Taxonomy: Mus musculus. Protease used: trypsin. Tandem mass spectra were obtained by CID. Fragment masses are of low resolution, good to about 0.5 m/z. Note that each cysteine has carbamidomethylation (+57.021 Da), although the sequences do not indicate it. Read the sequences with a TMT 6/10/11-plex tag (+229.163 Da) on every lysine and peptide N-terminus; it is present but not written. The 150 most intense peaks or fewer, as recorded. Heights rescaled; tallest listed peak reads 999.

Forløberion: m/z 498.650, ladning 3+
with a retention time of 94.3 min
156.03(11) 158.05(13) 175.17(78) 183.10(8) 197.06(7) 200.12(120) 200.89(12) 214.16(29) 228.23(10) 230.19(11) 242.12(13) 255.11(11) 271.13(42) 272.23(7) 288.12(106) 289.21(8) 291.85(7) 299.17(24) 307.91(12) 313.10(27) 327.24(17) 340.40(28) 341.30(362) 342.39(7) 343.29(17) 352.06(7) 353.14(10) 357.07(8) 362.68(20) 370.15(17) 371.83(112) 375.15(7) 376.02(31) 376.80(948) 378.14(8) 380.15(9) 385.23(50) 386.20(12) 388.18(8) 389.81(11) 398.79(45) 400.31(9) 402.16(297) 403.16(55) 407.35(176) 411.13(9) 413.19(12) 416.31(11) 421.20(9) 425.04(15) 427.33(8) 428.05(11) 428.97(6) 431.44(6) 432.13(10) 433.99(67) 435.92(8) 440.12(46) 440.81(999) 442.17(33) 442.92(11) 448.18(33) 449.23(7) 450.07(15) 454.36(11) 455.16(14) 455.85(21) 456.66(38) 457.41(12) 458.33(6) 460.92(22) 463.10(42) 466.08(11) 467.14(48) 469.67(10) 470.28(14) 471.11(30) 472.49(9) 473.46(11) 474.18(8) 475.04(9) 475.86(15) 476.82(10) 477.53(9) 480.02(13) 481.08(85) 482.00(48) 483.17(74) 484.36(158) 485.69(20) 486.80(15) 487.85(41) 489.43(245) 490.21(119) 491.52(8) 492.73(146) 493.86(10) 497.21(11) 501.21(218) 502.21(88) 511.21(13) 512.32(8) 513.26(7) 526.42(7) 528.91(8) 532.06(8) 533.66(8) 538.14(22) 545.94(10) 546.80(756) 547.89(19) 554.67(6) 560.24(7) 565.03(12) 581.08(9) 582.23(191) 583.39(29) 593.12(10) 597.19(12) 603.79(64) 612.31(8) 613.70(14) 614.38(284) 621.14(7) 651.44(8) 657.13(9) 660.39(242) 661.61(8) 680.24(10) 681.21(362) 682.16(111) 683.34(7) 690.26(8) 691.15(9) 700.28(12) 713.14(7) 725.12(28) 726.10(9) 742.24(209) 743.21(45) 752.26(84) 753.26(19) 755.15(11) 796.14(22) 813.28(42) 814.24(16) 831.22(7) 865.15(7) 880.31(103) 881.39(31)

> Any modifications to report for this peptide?
The answer is no.

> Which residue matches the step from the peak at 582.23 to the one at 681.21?
With a residue mass of 99.07, valine (V) matches the gap of 98.98.

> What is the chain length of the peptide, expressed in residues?
12 amino acid residues.

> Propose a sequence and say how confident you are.
LPAAVAQLVNLR
Match confidence: 0.99

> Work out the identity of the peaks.
ion	m/z
y1+	175.17
y2+	288.12
b5++	341.30
y6++	371.83
b6++	376.80
y3+	402.16
y3+ 13C	403.16
y7++	407.35
b2+	440.12
b7++	440.81
y8++	456.66
y4+	501.21
y4+ 13C	502.21
b9++	546.80
b4+	582.23
b4+ 13C	583.39
b10++	603.79
y5+	614.38
b11++	660.39
b5+	681.21
b5+ 13C	682.16
y6+	742.24
y6+ 13C	743.21
b6+	752.26
b6+ 13C	753.26
y7+	813.28
y7+ 13C	814.24
b7+	880.31
b7+ 13C	881.39

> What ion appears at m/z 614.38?
At m/z 614.38 the ion is y5+, which denotes the last 5 residues (LVNLR), charge 1+.